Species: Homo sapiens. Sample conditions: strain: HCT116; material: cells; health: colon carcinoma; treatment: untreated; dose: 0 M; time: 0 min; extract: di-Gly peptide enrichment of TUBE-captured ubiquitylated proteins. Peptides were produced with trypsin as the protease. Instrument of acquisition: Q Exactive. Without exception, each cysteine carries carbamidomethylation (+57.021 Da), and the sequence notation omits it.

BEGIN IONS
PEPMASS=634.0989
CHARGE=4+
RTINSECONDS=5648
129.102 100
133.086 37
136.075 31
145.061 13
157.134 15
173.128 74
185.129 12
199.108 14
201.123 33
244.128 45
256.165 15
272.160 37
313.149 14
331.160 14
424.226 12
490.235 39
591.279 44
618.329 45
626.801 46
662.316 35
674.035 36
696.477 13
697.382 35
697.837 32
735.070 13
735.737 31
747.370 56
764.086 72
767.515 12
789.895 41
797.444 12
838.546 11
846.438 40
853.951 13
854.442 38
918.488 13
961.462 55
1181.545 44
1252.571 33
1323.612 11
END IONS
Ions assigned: imm(Y) (136.075) | b2 (145.061) | int(LA-CO) (157.134) | int(SL-CO) (173.128) | int(LA) (185.129) | int(SL) (201.123) | b3 (244.128) | int(LAA) (256.165) | int(SLA) (272.160) | b4-H2O (313.149) | b4 (331.160) | y4 (490.235) | y10^2 (591.279) | y5 (618.329) | y11^2 (626.801) | y12^2 (662.316) | y20^3 (697.382) | y13^2 (697.837) | y21^3 (735.070) | y6 (747.370) | y22^3 (764.086) | y15^2 (789.895) | y7 (846.438) | y16^2 (853.951) | y8 (961.462) | y10 (1181.545) | y11 (1252.571) | y12 (1323.612)
Candidate peptides:
1. SGVSLAALKKALAAAGYDVEKNNSR	99%
Mods: none
Calculated mass: 2532.3660 Da
Precursor mass error: +0.2 ppm
Matched intensity: 74%
Cleavages seen: 15 of 24
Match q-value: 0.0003
Observed mass: 2532.366 Da
Residues whose order the peaks leave open: S1-G2, A6-K9, A11-L12, G16-Y17, N22-R25